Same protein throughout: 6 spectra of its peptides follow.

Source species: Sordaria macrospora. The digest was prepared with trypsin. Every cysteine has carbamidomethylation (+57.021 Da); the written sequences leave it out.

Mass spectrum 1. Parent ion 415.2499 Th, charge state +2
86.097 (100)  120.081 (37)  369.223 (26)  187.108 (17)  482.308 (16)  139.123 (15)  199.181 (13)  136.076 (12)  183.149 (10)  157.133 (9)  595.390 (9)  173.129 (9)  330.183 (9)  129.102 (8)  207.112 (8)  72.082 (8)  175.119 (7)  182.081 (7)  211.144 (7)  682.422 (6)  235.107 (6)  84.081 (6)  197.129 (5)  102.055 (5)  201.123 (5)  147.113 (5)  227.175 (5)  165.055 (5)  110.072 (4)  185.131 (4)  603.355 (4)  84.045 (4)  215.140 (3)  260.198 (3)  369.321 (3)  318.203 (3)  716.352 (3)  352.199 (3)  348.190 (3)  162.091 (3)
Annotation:
m/z 175.119: y1
m/z 369.223: y3
m/z 482.308: y4
m/z 595.390: y5
m/z 235.107: b2
m/z 348.190: b3
m/z 352.199: y3-NH3
m/z 330.183: b3-H2O
m/z 207.112: a2
m/z 183.149: internal LP-CO
m/z 199.181: internal LL-CO
m/z 211.144: internal LP
m/z 227.175: internal LL
m/z 86.097: imm L/I
m/z 120.081: imm F
Plausible peptides:
#1 SFLLPPR (confidence 95%)

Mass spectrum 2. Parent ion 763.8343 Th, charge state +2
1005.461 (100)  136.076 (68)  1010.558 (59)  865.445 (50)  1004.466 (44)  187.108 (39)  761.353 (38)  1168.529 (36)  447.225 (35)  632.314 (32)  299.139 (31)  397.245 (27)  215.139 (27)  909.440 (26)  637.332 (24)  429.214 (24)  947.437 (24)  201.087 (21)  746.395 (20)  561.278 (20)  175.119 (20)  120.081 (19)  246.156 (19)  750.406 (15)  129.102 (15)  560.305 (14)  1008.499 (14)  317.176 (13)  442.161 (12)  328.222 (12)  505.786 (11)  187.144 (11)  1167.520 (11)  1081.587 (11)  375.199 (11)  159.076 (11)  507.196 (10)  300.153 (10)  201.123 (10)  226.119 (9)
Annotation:
m/z 175.119: y1
m/z 246.156: y2
m/z 375.199: y3
m/z 561.278: y4
m/z 632.314: y5
m/z 761.353: y6
m/z 947.437: y7
m/z 1004.466: y8
m/z 1167.520: y9
m/z 159.076: b2
m/z 136.076: imm Y
Plausible peptides:
#1 GTSNYGWEAWEAR (confidence 99%)

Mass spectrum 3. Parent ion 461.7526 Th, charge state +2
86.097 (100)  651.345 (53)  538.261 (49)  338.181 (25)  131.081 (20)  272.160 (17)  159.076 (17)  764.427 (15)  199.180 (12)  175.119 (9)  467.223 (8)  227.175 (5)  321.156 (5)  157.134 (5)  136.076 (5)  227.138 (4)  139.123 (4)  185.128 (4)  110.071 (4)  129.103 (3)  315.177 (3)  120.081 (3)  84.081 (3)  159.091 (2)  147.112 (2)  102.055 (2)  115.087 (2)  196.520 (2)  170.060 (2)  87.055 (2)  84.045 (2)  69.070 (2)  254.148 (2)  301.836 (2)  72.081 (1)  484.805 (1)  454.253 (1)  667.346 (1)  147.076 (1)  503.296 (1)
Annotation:
m/z 175.119: y1
m/z 338.181: y2
m/z 467.223: y3
m/z 538.261: y4
m/z 651.345: y5
m/z 764.427: y6
m/z 159.076: b2
m/z 272.160: b3
m/z 321.156: y2-NH3
m/z 254.148: b3-H2O
m/z 131.081: a2
m/z 157.134: internal AI-CO
m/z 185.128: internal AI
m/z 199.180: internal IL-CO
m/z 227.175: internal IL
m/z 84.045: imm E-H2O
m/z 86.097: imm L/I
m/z 102.055: imm E
m/z 136.076: imm Y
Plausible peptides:
#1 SAILAEYR (confidence 99%)

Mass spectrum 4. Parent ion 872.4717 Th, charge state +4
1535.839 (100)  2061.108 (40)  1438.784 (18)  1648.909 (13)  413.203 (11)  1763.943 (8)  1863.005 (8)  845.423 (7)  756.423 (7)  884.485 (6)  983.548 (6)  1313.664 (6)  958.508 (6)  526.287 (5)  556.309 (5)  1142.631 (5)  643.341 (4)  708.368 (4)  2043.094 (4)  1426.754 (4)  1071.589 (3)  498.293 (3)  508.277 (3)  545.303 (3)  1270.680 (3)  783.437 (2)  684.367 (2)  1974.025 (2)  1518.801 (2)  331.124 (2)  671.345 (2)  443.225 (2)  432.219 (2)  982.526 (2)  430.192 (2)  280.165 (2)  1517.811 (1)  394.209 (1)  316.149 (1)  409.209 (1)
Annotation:
m/z 432.219: y3
m/z 545.303: y4
m/z 708.368: y5
m/z 845.423: y6
m/z 958.508: y7
m/z 1071.589: y8
m/z 1142.631: y9
m/z 1270.680: y10
m/z 1438.784: y12
m/z 1535.839: y13
m/z 1648.909: y14
m/z 1763.943: y15
m/z 1863.005: y16
m/z 982.526: y17(2+)
m/z 2061.108: y18
m/z 643.341: b6
m/z 756.423: b7
m/z 884.485: b8
m/z 983.548: b9
m/z 556.309: b10(2+)
m/z 1313.664: b12
m/z 1426.754: b13
m/z 1517.811: y13-H2O
m/z 1518.801: y13-NH3
m/z 2043.094: y18-H2O
m/z 316.149: internal SDL
m/z 331.124: internal QSD
m/z 394.209: internal PPAQ
m/z 413.203: internal SDLP
m/z 430.192: internal VQSD
m/z 443.225: internal KDQA
m/z 526.287: internal PTVDL
Plausible peptides:
#1 SIKDQAIQVQSDLPTVDLPPAQALLHYIQER (confidence 99%)

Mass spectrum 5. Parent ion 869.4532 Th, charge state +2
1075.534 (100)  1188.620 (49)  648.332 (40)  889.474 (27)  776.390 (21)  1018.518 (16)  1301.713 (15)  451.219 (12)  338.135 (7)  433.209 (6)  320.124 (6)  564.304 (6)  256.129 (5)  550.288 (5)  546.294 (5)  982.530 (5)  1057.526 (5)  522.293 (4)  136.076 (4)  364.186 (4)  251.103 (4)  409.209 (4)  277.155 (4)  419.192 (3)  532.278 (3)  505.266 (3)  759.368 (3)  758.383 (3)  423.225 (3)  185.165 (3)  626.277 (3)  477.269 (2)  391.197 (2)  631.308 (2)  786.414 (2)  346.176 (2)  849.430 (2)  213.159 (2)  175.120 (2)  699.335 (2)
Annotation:
m/z 175.120: y1
m/z 648.332: y6
m/z 776.390: y7
m/z 889.474: y8
m/z 1018.518: y9
m/z 1075.534: y10
m/z 1188.620: y11
m/z 1301.713: y12
m/z 550.288: b5
m/z 849.430: b8
m/z 631.308: y6-NH3
m/z 758.383: y7-H2O
m/z 759.368: y7-NH3
m/z 1057.526: y10-H2O
m/z 256.129: b3-H2O
m/z 419.192: b4-H2O
m/z 532.278: b5-H2O
m/z 522.293: a5
m/z 251.103: internal SY
m/z 277.155: internal YL
m/z 320.124: internal SSY-H2O
m/z 338.135: internal SSY
m/z 346.176: internal SYL-H2O
m/z 364.186: internal SYL
m/z 451.219: internal SSYL
m/z 477.269: internal SYLL
m/z 136.076: imm Y
Plausible peptides:
#1 VSSYLLGEIQPSSTTR (confidence 99%)

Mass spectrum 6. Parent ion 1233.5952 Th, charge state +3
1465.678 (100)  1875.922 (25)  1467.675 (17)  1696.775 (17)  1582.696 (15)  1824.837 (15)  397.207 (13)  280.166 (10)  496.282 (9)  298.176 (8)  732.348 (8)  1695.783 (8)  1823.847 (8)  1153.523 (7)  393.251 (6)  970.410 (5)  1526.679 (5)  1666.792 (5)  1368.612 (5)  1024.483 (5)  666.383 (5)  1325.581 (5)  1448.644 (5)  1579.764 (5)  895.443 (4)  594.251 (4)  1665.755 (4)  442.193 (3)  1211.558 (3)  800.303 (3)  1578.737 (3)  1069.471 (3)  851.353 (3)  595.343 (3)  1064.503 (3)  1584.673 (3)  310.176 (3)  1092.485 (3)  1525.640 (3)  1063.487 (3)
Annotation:
m/z 310.176: y2
m/z 397.207: y3
m/z 496.282: y4
m/z 595.343: y5
m/z 298.176: y5(2+)
m/z 666.383: y6
m/z 895.443: y8
m/z 1024.483: y9
m/z 1153.523: y10
m/z 1368.612: y12
m/z 1465.678: y13
m/z 1578.737: y14
m/z 1875.922: y17
m/z 732.348: b6
m/z 1063.487: b9
m/z 1325.581: b11
m/z 1582.696: b14
m/z 1695.783: b15
m/z 1823.847: b16
m/z 1448.644: y13-NH3
m/z 442.193: internal PSQE
m/z 594.251: internal PSFFD
m/z 1824.837: b16+i
Plausible peptides:
#1 VHPDPWPSFFDAEGIQPLSLPSQEENDAVVSYK (confidence 99%)

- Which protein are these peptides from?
  Uncharacterized protein (SMACR_03386, A0A8S8ZVD7).

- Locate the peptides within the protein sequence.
  SIKDQAIQVQSDLPTVDLPPAQALLHYIQER (37-67), SFLLPPR (93-99), SAILAEYR (299-306), GTSNYGWEAWEAR (387-399), VSSYLLGEIQPSSTTR (914-929), VHPDPWPSFFDAEGIQPLSLPSQEENDAVVSYK (985-1017).

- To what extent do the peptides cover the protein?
  Coverage = 108/1327 residues = 8%.